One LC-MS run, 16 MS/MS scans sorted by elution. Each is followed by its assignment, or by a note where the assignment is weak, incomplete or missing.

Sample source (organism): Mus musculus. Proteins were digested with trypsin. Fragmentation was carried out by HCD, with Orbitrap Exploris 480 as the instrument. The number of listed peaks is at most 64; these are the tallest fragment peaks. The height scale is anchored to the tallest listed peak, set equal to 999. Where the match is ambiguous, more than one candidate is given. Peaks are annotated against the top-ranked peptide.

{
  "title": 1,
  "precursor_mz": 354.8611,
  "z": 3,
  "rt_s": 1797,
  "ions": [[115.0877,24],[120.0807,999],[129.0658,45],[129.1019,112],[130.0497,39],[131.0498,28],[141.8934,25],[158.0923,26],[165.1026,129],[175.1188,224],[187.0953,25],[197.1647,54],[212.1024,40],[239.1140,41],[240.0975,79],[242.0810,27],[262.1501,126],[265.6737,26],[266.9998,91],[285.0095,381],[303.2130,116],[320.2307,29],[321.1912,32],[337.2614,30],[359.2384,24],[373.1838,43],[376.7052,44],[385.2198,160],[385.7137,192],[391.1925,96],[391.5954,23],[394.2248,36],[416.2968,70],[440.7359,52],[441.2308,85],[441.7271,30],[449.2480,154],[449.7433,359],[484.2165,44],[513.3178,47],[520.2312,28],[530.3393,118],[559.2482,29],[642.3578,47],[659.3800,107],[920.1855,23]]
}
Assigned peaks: [(175.1188, "y1"), (303.2130, "y2"), (416.2968, "y3"), (530.3393, "y4"), (265.6737, "y4(2+)"), (659.3800, "y5"), (394.2248, "y6(2+)"), (158.0923, "y1-17"), (513.3178, "y4-17"), (642.3578, "y5-17"), (321.1912, "y5-18(2+)"), (385.2198, "y6-18(2+)"), (385.7137, "y6-17(2+)"), (449.2480, "y7-18(2+)"), (449.7433, "y7-17(2+)"), (120.0807, "F immonium")]
What it could be:
1) FQQENLKR [99%]
Explained intensity: 59%; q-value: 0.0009; Measured neutral mass: 1061.561 Da; Residues the ladder does not order: F1-Q2

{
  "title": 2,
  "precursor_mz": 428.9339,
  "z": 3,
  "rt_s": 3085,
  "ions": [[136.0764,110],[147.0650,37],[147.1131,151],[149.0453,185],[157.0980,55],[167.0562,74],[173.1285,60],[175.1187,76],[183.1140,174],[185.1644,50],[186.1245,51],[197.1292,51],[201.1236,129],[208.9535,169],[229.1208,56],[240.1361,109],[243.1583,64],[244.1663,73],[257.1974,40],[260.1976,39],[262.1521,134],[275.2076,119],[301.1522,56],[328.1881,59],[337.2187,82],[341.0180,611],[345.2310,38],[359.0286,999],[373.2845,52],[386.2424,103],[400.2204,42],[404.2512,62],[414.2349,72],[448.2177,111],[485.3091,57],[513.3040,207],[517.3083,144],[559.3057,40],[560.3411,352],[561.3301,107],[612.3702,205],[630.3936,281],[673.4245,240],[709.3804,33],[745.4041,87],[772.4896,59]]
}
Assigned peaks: [(147.1131, "y1"), (275.2076, "y2"), (404.2512, "y3"), (560.3411, "y5"), (673.4245, "y6"), (337.2187, "y6(2+)"), (772.4896, "y7"), (186.1245, "b2"), (301.1522, "b3"), (414.2349, "b4"), (513.3040, "b5"), (612.3702, "b6"), (257.1974, "y2-18"), (386.2424, "y3-18"), (485.3091, "y4-18"), (243.1583, "y4-18(2+)"), (561.3301, "b11-17(2+)"), (328.1881, "internal-DIV")]
What it could be:
1) GKDIVVLGVEKK [99%]
Explained intensity: 34%; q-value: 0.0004; Measured neutral mass: 1283.780 Da; Residues the ladder does not order: G1-K2, G8-V9

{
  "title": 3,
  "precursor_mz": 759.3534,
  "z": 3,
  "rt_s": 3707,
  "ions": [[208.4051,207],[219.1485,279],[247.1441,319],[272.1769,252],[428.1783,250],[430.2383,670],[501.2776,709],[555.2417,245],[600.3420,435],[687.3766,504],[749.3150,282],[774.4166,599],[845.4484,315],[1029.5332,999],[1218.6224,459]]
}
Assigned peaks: [(430.2383, "y4"), (501.2776, "y5"), (600.3420, "y6"), (687.3766, "y7"), (774.4166, "y8"), (845.4484, "y9"), (1029.5332, "y11"), (247.1441, "b2"), (749.3150, "b7"), (219.1485, "a2"), (428.1783, "internal-PSQD")]
What it could be:
1) VFSGEDNPSQDAPSASSVAPASR [90%]
Explained intensity: 82%; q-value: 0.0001; Measured neutral mass: 2275.038 Da; Residues the ladder does not order: V1-F2, S3-N7, P8-A12, P13-S14, P20-R23

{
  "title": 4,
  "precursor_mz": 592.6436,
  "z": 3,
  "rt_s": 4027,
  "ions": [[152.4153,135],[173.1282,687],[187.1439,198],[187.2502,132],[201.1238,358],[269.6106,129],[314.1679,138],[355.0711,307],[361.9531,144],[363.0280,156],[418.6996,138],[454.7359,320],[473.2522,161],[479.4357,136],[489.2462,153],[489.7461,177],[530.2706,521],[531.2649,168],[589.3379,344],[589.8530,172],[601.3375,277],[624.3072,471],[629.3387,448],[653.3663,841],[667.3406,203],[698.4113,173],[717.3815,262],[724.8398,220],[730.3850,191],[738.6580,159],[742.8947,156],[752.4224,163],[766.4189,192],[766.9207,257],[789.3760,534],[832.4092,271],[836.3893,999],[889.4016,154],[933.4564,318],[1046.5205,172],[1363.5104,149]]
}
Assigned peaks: [(717.3815, "y6"), (832.4092, "y7"), (933.4564, "y8"), (473.2522, "b4"), (530.2706, "b5"), (629.3387, "b6"), (730.3850, "b7")]
What it could be:
1) RSTQGVTLTDLQEAEK [90%]
Explained intensity: 19%; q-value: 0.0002; Measured neutral mass: 1774.909 Da; Residues the ladder does not order: R1-Q4, L11-K16

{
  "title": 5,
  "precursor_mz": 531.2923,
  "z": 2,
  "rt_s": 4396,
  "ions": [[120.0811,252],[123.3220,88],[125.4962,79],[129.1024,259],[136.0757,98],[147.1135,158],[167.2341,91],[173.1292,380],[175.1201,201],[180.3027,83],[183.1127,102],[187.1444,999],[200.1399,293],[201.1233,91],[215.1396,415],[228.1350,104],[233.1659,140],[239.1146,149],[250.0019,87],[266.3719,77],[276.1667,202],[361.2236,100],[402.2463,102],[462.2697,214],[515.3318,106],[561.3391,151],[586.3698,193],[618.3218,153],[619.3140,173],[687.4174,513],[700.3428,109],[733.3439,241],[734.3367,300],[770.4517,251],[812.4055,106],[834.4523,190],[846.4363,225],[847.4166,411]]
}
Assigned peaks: [(175.1201, "y1"), (402.2463, "y3"), (515.3318, "y4"), (586.3698, "y5"), (687.4174, "y6"), (834.4523, "y7"), (228.1350, "b2"), (770.4517, "y7-64"), (200.1399, "a2")]
What it could be:
1) NLM(ox)TALNIR [99%]
Explained intensity: 25%; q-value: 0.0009; Measured neutral mass: 1060.570 Da; Residues the ladder does not order: N1-L2, N7-I8

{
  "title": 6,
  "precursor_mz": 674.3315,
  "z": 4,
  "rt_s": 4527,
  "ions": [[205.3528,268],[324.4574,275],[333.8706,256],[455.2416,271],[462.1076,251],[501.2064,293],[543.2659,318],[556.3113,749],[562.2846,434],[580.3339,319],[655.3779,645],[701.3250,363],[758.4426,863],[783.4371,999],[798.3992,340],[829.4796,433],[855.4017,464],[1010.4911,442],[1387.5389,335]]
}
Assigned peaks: [(455.2416, "y4"), (1010.4911, "y9"), (562.2846, "y10(2+)"), (855.4017, "y16(2+)"), (556.3113, "b5"), (655.3779, "b6"), (783.4371, "b7")]
What it could be:
1) KENALVQMADGSQAQLAM(ox)SHLNGHK [90%]
Explained intensity: 48%; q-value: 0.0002; Measured neutral mass: 2693.297 Da; Residues the ladder does not order: K1-L5, M8-A9, D10-Q15, A17-L21, N22-K25

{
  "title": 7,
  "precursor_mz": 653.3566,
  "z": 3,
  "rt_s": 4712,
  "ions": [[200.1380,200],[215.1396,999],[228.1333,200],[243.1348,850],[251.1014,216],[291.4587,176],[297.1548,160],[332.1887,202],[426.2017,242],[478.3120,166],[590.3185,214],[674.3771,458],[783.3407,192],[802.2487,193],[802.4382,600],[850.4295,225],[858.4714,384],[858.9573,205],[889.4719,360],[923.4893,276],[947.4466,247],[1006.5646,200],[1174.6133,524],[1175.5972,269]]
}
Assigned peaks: [(674.3771, "y6"), (802.4382, "y7"), (889.4719, "y8"), (1174.6133, "y11"), (858.4714, "y16(2+)"), (243.1348, "b2"), (215.1396, "a2"), (200.1380, "internal-LN-28"), (228.1333, "internal-LN")]
What it could be:
1) IELNSVKGEVSQAQNTLK [90%]
Explained intensity: 59%; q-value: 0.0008; Measured neutral mass: 1957.048 Da; Residues the ladder does not order: I1-E2, L3-K7, G8-V10, A13-K18

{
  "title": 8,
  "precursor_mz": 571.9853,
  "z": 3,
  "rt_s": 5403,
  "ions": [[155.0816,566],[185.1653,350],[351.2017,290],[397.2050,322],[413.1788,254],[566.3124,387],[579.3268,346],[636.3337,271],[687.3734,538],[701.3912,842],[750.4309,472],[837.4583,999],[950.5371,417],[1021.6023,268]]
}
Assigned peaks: [(701.3912, "y6"), (351.2017, "y6(2+)"), (579.3268, "y10(2+)"), (687.3734, "y12(2+)"), (566.3124, "p-17(3+)")]
What it could be:
1) QLVSELETLPKDVSR [60%]
Measured neutral mass: 1712.934 Da

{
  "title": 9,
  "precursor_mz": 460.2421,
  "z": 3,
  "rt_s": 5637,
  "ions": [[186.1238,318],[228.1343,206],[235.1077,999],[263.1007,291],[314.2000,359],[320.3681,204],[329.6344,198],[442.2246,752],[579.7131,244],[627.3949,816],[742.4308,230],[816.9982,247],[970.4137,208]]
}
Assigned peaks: [(627.3949, "y5"), (314.2000, "y5(2+)"), (742.4308, "y6"), (263.1007, "b2"), (235.1077, "a2"), (228.1343, "internal-LN")]
What it could be:
1) DFGVAFDPLNRK [90%]
Explained intensity: 57%; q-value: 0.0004; Measured neutral mass: 1377.704 Da; Residues the ladder does not order: D1-F2, G3-F6, P8-K12

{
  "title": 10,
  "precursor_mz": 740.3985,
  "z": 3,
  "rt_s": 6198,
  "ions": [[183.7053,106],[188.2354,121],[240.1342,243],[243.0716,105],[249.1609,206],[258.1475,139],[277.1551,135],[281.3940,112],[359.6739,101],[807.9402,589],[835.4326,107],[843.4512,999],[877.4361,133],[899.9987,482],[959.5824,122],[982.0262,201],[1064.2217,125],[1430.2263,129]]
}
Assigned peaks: [(959.5824, "y8"), (807.9402, "y14(2+)"), (843.4512, "y15(2+)"), (899.9987, "y16(2+)"), (258.1475, "b3"), (240.1342, "b3-18"), (249.1609, "internal-IY-28"), (277.1551, "internal-IY")]
What it could be:
1) GSIYLAGQNLQDVSLESLRR [90%]
Explained intensity: 70%; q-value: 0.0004; Measured neutral mass: 2218.174 Da; Residues the ladder does not order: G1-I3, G7-D12, V13-R20

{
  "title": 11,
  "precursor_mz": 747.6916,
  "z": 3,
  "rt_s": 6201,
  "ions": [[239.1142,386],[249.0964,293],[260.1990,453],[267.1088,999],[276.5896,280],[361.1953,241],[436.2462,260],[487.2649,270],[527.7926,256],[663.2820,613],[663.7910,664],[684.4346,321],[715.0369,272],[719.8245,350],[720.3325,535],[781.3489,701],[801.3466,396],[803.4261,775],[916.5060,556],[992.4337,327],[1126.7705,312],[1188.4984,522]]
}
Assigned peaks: [(260.1990, "y2"), (803.4261, "y7"), (916.5060, "y8"), (267.1088, "b2"), (781.3489, "b7"), (1188.4984, "b10"), (663.2820, "b11(2+)"), (719.8245, "b12(2+)"), (249.0964, "b2-18"), (239.1142, "a2"), (720.3325, "b12(2+) isotope")]
What it could be:
1) HEQGSIEMFEHLVNSNELK [90%]
Explained intensity: 63%; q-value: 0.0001; Measured neutral mass: 2240.053 Da; Residues the ladder does not order: H1-E2, Q3-E7, M8-E10, V13-E17, L18-K19

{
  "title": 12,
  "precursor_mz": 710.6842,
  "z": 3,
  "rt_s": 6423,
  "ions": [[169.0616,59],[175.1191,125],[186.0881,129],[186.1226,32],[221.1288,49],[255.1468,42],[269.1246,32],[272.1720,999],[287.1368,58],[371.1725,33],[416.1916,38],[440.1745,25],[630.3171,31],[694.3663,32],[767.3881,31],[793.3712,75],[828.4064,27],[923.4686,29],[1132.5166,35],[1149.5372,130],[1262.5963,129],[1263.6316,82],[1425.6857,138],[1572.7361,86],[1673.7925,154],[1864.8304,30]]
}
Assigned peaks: [(175.1191, "y1"), (272.1720, "y2"), (767.3881, "y12(2+)"), (186.0881, "b2"), (287.1368, "b3"), (255.1468, "y2-17"), (169.0616, "b2-17"), (269.1246, "b3-18"), (416.1916, "b4-18")]
What it could be:
1) GQTFYIQIDFNRPYDPR [90%]
Explained intensity: 58%; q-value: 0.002; Measured neutral mass: 2129.031 Da; Residues the ladder does not order: G1-Q2, F4-Y5, I6-D15

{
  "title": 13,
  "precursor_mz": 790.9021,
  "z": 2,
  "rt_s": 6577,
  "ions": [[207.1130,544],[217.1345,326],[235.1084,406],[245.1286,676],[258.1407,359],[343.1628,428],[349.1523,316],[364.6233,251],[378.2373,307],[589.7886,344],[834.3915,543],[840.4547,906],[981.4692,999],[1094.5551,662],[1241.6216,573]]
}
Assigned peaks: [(834.3915, "y7"), (981.4692, "y8"), (1094.5551, "y9"), (1241.6216, "y10")]
What it could be:
1) LEPFIFDDQTSLR [90%]
Explained intensity: 36%; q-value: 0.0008; Measured neutral mass: 1579.790 Da; Residues the ladder does not order: L1-P3, D7-R13

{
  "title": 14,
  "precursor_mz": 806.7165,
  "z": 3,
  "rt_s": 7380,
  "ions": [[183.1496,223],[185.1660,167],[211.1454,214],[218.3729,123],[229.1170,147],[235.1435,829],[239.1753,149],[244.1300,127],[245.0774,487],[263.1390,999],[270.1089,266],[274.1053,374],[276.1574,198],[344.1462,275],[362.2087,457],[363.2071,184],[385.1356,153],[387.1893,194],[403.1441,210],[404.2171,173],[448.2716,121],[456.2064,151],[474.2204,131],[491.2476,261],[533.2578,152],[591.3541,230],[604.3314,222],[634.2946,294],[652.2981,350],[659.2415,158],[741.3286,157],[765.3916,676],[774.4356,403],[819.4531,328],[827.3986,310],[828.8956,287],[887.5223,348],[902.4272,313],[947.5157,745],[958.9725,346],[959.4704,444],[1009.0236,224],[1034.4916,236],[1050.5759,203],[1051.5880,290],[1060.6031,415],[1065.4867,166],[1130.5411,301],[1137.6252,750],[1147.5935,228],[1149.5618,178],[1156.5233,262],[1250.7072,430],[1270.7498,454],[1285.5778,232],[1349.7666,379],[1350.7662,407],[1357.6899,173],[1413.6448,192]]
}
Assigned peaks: [(276.1574, "y2"), (404.2171, "y3"), (533.2578, "y4"), (827.3986, "y6"), (1156.5233, "y9"), (1285.5778, "y10"), (1413.6448, "y11"), (828.8956, "y14(2+)"), (902.4272, "y15(2+)"), (958.9725, "y16(2+)"), (1130.5411, "y19(2+)"), (274.1053, "b3"), (403.1441, "b4"), (387.1893, "y3-17"), (385.1356, "b4-18"), (244.1300, "internal-SGV"), (344.1462, "internal-DEV"), (959.4704, "y16(2+) isotope")]
What it could be:
1) SADEVLFSGVKEVDDFFEQEK [99%]
Explained intensity: 25%; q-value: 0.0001; Measured neutral mass: 2417.128 Da; Residues the ladder does not order: S1-A2, S8-V10, V13-D15, E20-K21

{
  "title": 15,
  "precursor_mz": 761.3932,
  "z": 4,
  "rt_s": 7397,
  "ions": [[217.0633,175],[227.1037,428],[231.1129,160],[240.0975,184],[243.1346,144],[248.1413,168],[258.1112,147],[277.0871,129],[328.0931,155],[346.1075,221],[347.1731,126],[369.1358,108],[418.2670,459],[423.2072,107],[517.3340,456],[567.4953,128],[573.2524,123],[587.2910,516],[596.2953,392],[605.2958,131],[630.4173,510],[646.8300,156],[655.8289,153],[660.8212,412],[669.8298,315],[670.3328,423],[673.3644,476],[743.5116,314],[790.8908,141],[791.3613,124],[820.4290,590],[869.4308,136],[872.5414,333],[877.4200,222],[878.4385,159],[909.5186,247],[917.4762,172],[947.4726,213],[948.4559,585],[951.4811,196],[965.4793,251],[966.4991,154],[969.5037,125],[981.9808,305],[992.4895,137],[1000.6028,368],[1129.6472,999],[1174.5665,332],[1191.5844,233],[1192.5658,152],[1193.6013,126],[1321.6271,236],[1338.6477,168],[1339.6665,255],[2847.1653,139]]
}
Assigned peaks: [(418.2670, "y4"), (517.3340, "y5"), (630.4173, "y6"), (743.5116, "y7"), (872.5414, "y8"), (1000.6028, "y9"), (1129.6472, "y10"), (347.1731, "b3"), (965.4793, "b9"), (1191.5844, "b11"), (596.2953, "b11(2+)"), (1338.6477, "b12"), (669.8298, "b12(2+)"), (790.8908, "b14(2+)"), (917.4762, "y16-18(2+)"), (877.4200, "b8-17"), (947.4726, "b9-18"), (948.4559, "b9-17"), (1174.5665, "b11-17"), (587.2910, "b11-18(2+)"), (1321.6271, "b12-17"), (660.8212, "b12-18(2+)"), (248.1413, "a2"), (227.1037, "internal-PE"), (243.1346, "internal-IE"), (277.0871, "internal-EM(ox)"), (670.3328, "b12(2+) isotope")]
What it could be:
1) QFAPIHAEAPEFIEM(ox)SVEQEILVTGIK [90%]
Explained intensity: 63%; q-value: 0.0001; Measured neutral mass: 3041.544 Da; Residues the ladder does not order: Q1-A3, P4-A9, P10-E11, I13-E14, M15-V17, T24-K27

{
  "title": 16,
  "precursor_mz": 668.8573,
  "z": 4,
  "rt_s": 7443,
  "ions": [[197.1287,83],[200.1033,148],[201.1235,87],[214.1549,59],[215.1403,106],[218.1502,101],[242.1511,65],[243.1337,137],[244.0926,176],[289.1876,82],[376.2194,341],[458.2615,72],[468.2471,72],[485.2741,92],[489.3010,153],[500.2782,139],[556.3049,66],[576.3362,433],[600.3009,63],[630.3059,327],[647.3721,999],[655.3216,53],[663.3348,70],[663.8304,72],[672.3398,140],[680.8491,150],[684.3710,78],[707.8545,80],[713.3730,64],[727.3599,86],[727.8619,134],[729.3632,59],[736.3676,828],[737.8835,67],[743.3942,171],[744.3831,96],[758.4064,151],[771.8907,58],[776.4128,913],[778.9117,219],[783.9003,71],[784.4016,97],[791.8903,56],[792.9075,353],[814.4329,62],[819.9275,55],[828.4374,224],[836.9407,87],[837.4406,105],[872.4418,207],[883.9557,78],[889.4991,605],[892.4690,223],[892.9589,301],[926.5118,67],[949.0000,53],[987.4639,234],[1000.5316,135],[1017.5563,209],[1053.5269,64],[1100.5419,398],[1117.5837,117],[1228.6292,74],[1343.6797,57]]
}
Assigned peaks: [(218.1502, "y2"), (289.1876, "y3"), (376.2194, "y4"), (489.3010, "y5"), (576.3362, "y6"), (647.3721, "y7"), (776.4128, "y8"), (889.4991, "y9"), (1017.5563, "y10"), (458.2615, "b4"), (630.3059, "b6"), (743.3942, "b7"), (872.4418, "b8"), (987.4639, "b9"), (1100.5419, "b10"), (1228.6292, "b11"), (1343.6797, "b12"), (672.3398, "b12(2+)"), (736.3676, "b13(2+)"), (792.9075, "b14(2+)"), (828.4374, "b15(2+)"), (892.4690, "b16(2+)"), (949.0000, "b17(2+)"), (201.1235, "y2-17"), (758.4064, "y8-18"), (1000.5316, "y10-17"), (500.2782, "y10-18(2+)"), (663.3348, "b12-18(2+)"), (663.8304, "b12-17(2+)"), (727.3599, "b13-18(2+)"), (727.8619, "b13-17(2+)"), (783.9003, "b14-18(2+)"), (784.4016, "b14-17(2+)"), (883.9557, "b16-17(2+)"), (200.1033, "internal-AQ"), (214.1549, "internal-QI-28"), (215.1403, "internal-LE-28"), (242.1511, "internal-QI"), (243.1337, "internal-LE"), (244.0926, "internal-DQ"), (485.2741, "internal-LKDQ")]
What it could be:
1) KSLEGDLEDLKDQIAQLEASLSAAK [99%]
Explained intensity: 81%; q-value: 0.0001; Measured neutral mass: 2671.400 Da; Residues the ladder does not order: K1-E4, G5-D6, A24-K25